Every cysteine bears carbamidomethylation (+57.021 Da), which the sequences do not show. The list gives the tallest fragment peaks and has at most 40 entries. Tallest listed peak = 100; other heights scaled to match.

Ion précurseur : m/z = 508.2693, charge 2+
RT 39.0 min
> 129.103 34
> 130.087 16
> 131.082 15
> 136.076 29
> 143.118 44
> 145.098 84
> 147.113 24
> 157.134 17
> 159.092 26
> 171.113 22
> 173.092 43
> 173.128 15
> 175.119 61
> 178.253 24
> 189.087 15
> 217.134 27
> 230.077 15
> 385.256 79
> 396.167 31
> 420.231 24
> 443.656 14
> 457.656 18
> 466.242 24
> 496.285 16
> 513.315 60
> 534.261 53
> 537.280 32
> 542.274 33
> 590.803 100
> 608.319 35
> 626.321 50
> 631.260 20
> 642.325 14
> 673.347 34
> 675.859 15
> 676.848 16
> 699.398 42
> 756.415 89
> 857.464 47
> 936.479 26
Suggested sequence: ASTGWQPLR - 99%
Modifications: none | Monoisotopic mass: 1014.5247 Da | Mass error: -0.6 ppm | Explained intensity: 33% | Bond coverage: 6 of 8 | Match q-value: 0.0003 | Precursor neutral mass: 1014.524 Da | Stretches of unproven order: A1-S2, P7-L8
Marked peaks: 175.119 y1, 385.256 y3, 513.315 y4, 699.398 y5, 756.415 y6, 857.464 y7, 496.285 y4-NH3, 420.231 y7-H2O(2+), 131.082 a2, 159.092 immonium W

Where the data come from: The specimen is from Moorella thermoacetica ATCC 39073. Recorded for this sample: strain: ATCC 39073. The peptides come from proteins digested with trypsin. MS/MS on Orbitrap Fusion Lumos, fragmentation by HCD.